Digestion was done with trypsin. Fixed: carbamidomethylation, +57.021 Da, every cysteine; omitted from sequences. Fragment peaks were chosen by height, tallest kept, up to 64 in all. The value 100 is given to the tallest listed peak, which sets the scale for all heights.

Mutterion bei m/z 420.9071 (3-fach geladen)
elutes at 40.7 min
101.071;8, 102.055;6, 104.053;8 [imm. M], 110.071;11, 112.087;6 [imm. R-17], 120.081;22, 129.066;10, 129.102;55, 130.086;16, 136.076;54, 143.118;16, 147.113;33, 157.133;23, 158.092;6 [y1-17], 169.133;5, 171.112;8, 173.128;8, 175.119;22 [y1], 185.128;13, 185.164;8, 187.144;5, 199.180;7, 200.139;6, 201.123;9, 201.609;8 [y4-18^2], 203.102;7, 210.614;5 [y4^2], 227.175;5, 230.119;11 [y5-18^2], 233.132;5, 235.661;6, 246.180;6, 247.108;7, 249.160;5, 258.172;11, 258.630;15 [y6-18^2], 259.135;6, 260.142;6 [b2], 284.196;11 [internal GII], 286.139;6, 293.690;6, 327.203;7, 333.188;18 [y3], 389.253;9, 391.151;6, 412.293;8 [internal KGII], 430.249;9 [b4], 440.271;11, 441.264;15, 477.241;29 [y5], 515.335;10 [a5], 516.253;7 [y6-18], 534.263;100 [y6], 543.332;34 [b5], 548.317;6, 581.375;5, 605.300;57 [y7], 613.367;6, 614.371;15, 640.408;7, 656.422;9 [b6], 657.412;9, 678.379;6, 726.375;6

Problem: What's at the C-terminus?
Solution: The residue is arginine (R).

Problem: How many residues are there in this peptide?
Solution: It contains 13 residues.

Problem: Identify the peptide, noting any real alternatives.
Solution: MKGIILAGGSGTR (0.99)

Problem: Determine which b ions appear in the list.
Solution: b2, b4, b5 and b6.

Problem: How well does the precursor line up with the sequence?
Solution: Computed m/z 420.9079, giving -2.0 ppm error.